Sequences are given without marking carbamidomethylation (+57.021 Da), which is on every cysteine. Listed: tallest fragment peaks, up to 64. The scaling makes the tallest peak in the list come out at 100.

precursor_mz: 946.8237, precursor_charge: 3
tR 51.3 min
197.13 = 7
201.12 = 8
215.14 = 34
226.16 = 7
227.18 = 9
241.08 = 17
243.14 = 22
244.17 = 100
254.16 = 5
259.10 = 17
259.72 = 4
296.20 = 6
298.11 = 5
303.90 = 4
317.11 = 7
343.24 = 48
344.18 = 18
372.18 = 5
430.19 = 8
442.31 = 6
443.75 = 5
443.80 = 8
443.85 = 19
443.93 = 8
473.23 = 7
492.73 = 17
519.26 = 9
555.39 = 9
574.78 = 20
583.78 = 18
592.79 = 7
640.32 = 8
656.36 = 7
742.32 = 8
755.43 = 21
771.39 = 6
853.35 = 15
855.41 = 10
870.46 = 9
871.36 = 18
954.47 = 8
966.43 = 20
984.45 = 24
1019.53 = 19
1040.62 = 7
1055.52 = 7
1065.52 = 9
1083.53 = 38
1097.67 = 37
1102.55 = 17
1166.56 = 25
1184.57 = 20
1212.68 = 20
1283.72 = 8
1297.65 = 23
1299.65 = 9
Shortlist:
1) EPRPM(ox)DELVTLEEADGGSDILLVVPK | very high
Chemical formula: C123H204N30O44S
Precursor error: +4.4 ppm
Bonds covered: 14 of 25
Protein match: Calcium-binding and coiled-coil domain-containing protein 1 (CALCOCO1, Q9P1Z2)
Taxon: Homo sapiens
Precursor neutral mass: 2837.449 Da
Labelled peaks:
244.17	y2
343.24	y3
1083.53	b9
1097.67	y11
215.14	int TL
1166.56	b10-18
984.45	b8
1297.65	b11
243.14	int EL
1212.68	y12
966.43	b8-18
1184.57	b10
1019.53	b9-64
344.18	int TLE
583.78	b10-18^2
871.36	b7
492.73	b8^2
241.08	int EE-18
259.10	int EE
853.35	b7-18
1065.52	b9-18
555.39	y5
227.18	int IL
640.32	b11-18^2
1283.72	y13
201.12	int VT
742.32	b6
592.79	b10^2
473.23	int TLEE
1055.52	a9
317.11	int DGGS
1040.62	y10
197.13	int VP
226.16	y2-18
442.31	y4
296.20	int VVP
372.18	int LEE
254.16	int PR

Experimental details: Origin (species): Homo sapiens. Protein cleavage by trypsin. Instrument: Q Exactive, HCD.